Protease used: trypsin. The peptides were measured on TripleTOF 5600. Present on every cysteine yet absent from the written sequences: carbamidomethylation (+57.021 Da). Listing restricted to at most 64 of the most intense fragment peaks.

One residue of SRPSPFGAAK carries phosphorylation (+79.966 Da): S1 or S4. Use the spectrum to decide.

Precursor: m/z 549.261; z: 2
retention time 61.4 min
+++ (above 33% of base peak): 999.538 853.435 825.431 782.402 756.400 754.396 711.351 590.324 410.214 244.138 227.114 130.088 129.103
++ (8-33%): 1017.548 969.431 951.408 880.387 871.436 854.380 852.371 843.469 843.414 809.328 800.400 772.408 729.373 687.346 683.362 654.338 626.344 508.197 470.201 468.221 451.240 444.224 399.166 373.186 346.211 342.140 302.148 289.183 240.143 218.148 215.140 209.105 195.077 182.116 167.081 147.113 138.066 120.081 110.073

S4 carries the modification: SRPS(+79.97)PFGAAK. Placement on S4 fits b2 at 244.138 and y8 at 854.380; placement on S1 does not.

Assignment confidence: very strong, 99%
Identified fragments:
imm(F) 120.081
y1-H2O 129.103
y1-NH3 130.088
y1 147.113
y2 218.148
b2-NH3 227.114
b2 244.138
y3 289.183
internal PFG 302.148
y4 346.211
internal PFGA 373.186
b4-H3PO4 410.214
internal PFGAA 444.224
b4 508.197
y6 590.324
b6-H3PO4 654.338
b7-H3PO4 711.351
y8-H3PO4 756.400
b8-H3PO4 782.402
b7 809.328
a8 852.371
b9-H3PO4 853.435
y8 854.380
b8 880.387
b9 951.408